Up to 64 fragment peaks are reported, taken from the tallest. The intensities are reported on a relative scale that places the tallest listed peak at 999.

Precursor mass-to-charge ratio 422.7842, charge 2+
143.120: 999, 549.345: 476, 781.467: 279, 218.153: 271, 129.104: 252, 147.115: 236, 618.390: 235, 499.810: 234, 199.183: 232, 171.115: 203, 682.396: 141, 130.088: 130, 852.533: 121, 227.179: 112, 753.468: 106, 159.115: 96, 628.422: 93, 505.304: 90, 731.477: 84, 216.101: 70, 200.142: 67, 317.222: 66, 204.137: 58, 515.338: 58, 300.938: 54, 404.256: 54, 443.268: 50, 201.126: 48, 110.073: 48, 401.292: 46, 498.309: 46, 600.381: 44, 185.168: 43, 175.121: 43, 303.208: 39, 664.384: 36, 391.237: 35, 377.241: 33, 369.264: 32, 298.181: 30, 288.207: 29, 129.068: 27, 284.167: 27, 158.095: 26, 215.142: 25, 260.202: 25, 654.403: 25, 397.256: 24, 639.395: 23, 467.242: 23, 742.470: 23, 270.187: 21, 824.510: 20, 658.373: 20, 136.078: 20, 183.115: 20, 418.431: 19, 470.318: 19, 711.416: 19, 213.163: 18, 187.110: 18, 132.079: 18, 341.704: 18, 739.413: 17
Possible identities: {"ILITTVGK": "toss-up", "LLITTVGK": "toss-up"}
These differ only by I and L, which have the same mass.
Matched peaks under the best match:
y(1) 147.115
y(2) 204.137
y(3) 303.208
y(4) 404.256
y(5) 505.304
y(6) 618.390
y(7) 731.477
b(2) 227.179
y(1)-H2O 129.104
y(1)-NH3 130.088
y(2)-NH3 187.110
y(6)-H2O 600.381
a(2) 199.183

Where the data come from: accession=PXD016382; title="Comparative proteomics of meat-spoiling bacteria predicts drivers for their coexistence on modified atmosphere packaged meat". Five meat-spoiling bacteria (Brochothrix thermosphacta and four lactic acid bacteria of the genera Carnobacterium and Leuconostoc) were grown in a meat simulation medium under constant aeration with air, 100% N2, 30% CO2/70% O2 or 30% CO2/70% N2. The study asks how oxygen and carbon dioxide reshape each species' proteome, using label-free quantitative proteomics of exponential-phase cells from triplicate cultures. Sample conditions: material: bacterial cells; medium: meat simulation medium; time: exponential growth phase. Digested with trypsin. Instrument used: Q Exactive HF-X. Fragmentation used: HCD.